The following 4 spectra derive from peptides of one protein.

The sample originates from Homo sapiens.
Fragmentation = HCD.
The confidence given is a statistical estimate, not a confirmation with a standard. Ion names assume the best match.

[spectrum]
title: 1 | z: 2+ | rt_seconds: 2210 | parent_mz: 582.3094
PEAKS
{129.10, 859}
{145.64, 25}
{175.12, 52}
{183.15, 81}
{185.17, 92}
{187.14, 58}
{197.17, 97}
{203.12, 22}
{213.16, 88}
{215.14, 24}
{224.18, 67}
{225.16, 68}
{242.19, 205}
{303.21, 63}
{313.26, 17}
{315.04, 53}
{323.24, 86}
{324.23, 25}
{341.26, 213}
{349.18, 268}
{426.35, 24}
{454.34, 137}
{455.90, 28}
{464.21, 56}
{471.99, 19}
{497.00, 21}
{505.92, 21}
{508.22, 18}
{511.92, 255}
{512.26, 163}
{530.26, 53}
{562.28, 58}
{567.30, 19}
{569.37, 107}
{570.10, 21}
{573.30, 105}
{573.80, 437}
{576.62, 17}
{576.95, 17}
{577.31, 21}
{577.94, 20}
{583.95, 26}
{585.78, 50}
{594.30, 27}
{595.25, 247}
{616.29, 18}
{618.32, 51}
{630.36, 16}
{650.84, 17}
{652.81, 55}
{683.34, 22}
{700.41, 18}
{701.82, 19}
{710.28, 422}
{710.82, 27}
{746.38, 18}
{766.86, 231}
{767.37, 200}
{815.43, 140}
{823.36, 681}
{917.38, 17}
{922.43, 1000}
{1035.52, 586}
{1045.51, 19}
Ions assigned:
mz,ion
175.12,y1
349.18,y3
464.21,y4
595.25,y5
710.28,y6
823.36,y7
922.43,y8
1035.52,y9
242.19,b2
341.26,b3
454.34,b4
569.37,b5
700.41,b6
815.43,b7
224.18,b2-H2O
225.16,b2-NH3
323.24,b3-H2O
324.23,b3-NH3
313.26,a3
426.35,a4
573.30,precursor-H2O^2
573.80,precursor-NH3^2
185.17,internal LV-CO
213.16,internal LV
Hits:
1. KLVLDMDSSR, firm

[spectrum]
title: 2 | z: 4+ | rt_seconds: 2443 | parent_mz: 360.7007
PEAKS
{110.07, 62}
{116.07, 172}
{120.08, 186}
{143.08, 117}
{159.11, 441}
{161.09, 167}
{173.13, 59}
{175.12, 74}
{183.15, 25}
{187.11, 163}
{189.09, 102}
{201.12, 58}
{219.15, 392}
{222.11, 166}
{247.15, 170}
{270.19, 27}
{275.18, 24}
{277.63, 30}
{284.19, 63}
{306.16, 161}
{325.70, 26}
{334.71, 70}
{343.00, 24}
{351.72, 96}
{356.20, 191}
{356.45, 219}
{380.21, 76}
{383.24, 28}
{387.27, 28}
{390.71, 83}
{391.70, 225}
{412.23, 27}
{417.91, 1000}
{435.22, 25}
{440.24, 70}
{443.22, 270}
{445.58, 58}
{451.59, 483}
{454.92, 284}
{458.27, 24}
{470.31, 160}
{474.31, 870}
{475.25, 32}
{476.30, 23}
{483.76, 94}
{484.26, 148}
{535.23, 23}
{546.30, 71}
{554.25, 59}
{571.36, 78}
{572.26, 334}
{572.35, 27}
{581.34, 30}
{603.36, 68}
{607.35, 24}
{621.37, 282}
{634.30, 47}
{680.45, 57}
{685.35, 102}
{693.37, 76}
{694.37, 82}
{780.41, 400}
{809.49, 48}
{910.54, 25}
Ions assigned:
mz,ion
175.12,y1
306.16,y2
443.22,y3
222.11,y3^2
572.26,y4
685.35,y5
391.70,y6^2
435.22,y7^2
380.21,y9^3
417.91,y10^3
451.59,y11^3
189.09,b2
458.27,b4
571.36,b5
554.25,y4-H2O
277.63,y4-H2O^2
161.09,a2
356.20,precursor-H2O^4
173.13,internal LS-CO
201.12,internal LS
470.31,internal LRLS
110.07,imm H
356.45,precursor-H2O^4+i
Hits:
1. STLRLSPLEHMR, firm

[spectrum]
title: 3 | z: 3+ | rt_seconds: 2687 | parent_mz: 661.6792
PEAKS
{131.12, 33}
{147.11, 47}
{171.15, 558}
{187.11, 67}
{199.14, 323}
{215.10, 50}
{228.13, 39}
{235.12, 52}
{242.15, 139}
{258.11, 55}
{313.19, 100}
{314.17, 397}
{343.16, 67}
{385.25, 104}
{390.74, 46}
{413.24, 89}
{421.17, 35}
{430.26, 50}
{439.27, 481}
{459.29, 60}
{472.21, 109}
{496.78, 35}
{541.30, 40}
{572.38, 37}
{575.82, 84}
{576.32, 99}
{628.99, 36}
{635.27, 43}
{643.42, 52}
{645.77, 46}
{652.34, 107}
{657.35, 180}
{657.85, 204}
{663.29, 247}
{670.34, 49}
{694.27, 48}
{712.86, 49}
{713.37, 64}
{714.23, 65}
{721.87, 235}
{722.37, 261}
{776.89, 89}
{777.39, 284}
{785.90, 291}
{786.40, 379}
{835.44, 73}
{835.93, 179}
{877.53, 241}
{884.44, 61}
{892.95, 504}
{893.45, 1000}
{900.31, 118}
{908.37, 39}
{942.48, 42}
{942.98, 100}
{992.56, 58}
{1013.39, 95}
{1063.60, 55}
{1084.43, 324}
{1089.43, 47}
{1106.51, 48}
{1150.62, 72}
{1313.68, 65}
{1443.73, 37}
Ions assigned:
mz,ion
147.11,y1
459.29,y5
572.38,y6
643.42,y7
390.74,y8^2
877.53,y9
439.27,y9^2
992.56,y10
496.78,y10^2
1063.60,y11
1150.62,y12
575.82,y12^2
1313.68,y13
657.35,y13^2
721.87,y14^2
785.90,y15^2
835.44,y16^2
892.95,y17^2
942.48,y18^2
199.14,b2
314.17,b3
413.24,b4
541.30,b5
670.34,b6
1106.51,b10
712.86,y14-H2O^2
776.89,y15-H2O^2
777.39,y15-NH3^2
884.44,y17-NH3^2
171.15,a2
385.25,a4
187.11,internal VD-CO
215.10,internal VD
228.13,internal VQ
235.12,internal PH
242.15,internal IAG
258.11,internal QE
313.19,internal AIAG
343.16,internal DVQ
421.17,internal QEY
472.21,internal DVQE
576.32,y12^2+i
657.85,y13^2+i
713.37,y14-H2O^2+i
722.37,y14^2+i
786.40,y15^2+i
893.45,y17^2+i
Hits:
1. VVDVQEYSADPHAIAGALK, firm

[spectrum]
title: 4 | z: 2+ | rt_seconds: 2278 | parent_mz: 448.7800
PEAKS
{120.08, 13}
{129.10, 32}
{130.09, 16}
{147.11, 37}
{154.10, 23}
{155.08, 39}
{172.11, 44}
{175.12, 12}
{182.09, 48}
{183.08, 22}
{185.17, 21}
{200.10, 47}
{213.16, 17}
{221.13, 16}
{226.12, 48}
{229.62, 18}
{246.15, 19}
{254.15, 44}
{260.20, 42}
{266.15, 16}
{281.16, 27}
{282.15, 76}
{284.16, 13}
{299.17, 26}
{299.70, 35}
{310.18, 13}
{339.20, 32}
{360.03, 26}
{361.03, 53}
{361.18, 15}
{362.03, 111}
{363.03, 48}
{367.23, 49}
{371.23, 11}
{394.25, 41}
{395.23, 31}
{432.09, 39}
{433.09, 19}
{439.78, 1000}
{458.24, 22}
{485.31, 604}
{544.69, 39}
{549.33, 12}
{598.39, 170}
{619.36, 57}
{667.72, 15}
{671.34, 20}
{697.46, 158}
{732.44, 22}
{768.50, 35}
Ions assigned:
mz,ion
147.11,y1
260.20,y2
485.31,y4
598.39,y5
299.70,y5^2
697.46,y6
768.50,y7
200.10,b2
299.17,b3
129.10,y1-H2O
130.09,y1-NH3
371.23,y3-NH3
182.09,b2-H2O
183.08,b2-NH3
281.16,b3-H2O
282.15,b3-NH3
394.25,b4-H2O
395.23,b4-NH3
619.36,b6-H2O
732.44,b7-H2O
172.11,a2
439.78,precursor-H2O^2
185.17,internal VL-CO
213.16,internal VL
226.12,internal PQ
339.20,internal LPQ
Hits:
1. QAVLPQIK, good

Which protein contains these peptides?
Rho GTPase-activating protein 44 (ARHGAP44, Q17R89).

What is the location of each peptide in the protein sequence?
KLVLDMDSSR (144-153), QAVLPQIK (234-241), VVDVQEYSADPHAIAGALK (310-328), STLRLSPLEHMR (788-799).

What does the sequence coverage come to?
49 of 818 residues, which is 6%.